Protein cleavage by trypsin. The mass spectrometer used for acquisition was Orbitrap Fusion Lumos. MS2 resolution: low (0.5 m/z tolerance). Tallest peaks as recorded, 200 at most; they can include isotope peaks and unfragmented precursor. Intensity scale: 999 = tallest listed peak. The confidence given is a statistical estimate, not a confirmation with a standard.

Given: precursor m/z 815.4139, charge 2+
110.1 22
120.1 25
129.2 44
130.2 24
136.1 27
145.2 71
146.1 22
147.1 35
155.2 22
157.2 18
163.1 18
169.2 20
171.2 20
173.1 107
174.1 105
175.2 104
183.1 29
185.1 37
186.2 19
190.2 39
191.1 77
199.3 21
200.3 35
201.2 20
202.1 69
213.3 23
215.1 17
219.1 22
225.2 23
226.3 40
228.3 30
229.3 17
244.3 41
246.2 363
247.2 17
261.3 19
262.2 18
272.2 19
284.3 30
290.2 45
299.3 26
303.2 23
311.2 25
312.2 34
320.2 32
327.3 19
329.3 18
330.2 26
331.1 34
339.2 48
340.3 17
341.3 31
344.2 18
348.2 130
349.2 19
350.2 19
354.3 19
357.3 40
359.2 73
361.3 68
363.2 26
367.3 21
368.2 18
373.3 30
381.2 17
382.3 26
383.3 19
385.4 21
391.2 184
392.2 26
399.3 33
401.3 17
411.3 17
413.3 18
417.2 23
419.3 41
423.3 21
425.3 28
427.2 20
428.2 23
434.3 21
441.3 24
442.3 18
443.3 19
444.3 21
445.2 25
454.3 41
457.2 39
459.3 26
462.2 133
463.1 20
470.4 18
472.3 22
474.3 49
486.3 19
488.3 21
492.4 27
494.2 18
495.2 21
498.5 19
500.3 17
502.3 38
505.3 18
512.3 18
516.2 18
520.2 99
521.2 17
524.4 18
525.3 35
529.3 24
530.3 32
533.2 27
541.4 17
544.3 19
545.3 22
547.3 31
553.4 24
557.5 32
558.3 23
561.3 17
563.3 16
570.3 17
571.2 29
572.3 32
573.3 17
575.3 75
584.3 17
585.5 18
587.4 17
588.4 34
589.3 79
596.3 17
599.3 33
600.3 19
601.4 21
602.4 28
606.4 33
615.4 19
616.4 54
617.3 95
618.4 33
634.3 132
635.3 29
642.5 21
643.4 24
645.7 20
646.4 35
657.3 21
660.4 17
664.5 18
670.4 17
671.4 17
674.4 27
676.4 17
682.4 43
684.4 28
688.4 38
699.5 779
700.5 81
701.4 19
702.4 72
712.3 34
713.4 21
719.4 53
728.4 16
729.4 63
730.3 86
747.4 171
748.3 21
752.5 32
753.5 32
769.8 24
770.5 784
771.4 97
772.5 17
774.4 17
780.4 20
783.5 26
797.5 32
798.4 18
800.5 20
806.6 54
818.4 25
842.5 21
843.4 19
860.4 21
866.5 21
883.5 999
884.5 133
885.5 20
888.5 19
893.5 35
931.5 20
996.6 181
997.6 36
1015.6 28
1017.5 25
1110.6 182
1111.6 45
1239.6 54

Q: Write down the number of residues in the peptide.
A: 14 residues in total.

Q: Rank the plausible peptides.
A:
- TAW(diox)ENIIAPQLDAR, probable

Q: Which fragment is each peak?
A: 246.2 (y2), 361.3 (y3), 474.3 (y4), 602.4 (y5), 699.5 (y6), 770.5 (y7), 883.5 (y8), 996.6 (y9), 1110.6 (y10), 1239.6 (y11), 173.1 (b2), 391.2 (b3), 520.2 (b4), 634.3 (b5), 747.4 (b6), 860.4 (b7), 931.5 (b8), 682.4 (y6-NH3), 866.5 (y8-NH3), 373.3 (b3-H2O), 502.3 (b4-H2O), 617.3 (b5-NH3), 729.4 (b6-H2O), 730.3 (b6-NH3), 842.5 (b7-H2O), 145.2 (a2), 363.2 (a3), 719.4 (a6), 392.2 (b3+i), 521.2 (b4+i), 618.4 (b5-NH3+i), 635.3 (b5+i), 700.5 (y6+i), 748.3 (b6+i), 771.4 (y7+i), 884.5 (y8+i), 997.6 (y9+i), 1111.6 (y10+i)

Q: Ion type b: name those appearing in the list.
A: b2, b3, b4, b5, b6, b7 and b8.

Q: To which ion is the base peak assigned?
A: The peak at m/z 883.5 belongs to y8, i.e. the last 8 residues (IAPQLDAR), charge 1+.

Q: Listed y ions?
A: y2, y3, y4, y5, y6, y7, y8, y9, y10 and y11.